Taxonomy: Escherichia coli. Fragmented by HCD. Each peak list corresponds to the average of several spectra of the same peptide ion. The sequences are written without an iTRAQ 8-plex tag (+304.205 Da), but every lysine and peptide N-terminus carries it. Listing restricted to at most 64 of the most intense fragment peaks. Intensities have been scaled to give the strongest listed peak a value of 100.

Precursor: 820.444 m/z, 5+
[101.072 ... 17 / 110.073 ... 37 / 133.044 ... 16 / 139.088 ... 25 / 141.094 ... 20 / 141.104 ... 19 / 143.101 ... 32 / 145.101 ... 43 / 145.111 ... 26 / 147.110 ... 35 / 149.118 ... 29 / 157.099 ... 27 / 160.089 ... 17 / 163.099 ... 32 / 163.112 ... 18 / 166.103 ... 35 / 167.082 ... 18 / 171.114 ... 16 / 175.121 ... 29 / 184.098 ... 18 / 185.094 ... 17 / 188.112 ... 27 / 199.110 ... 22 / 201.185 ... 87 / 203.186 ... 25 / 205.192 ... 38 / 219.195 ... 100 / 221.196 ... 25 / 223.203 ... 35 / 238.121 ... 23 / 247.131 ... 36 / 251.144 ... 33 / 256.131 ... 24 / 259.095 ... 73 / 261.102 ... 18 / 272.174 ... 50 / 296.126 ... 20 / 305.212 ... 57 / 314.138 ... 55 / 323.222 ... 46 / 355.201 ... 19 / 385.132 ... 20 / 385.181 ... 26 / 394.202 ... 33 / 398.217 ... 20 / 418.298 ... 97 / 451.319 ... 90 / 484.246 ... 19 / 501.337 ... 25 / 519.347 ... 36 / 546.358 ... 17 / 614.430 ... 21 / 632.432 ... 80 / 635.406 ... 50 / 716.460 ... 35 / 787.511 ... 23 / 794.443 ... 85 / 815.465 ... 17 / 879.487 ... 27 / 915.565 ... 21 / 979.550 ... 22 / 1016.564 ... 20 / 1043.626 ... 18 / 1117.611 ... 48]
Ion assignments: y1 +K (451.319), y4 +PMD (794.443), y10^2+ (879.487), y12^2+ +TV (979.550), b1 +I (418.298), b2 +T (519.347), b3 +L (632.432), b7 (1016.564), b8 +T (1117.611), b2-H2O (501.337), internal PSA-H2O (238.121), internal PSA (256.131), internal DTP-H2O (296.126), internal DTP (314.138), internal PSAV (355.201), internal PGDD (385.132), internal PTDAV (484.246), cleaved tag (305.212)
Potential peptides:
1. ITLPGDDTPTDAVVSPSAVTVETAETKPMDK: 0.90
Modified residues: only the fixed ones
Bonds covered: 9 of 30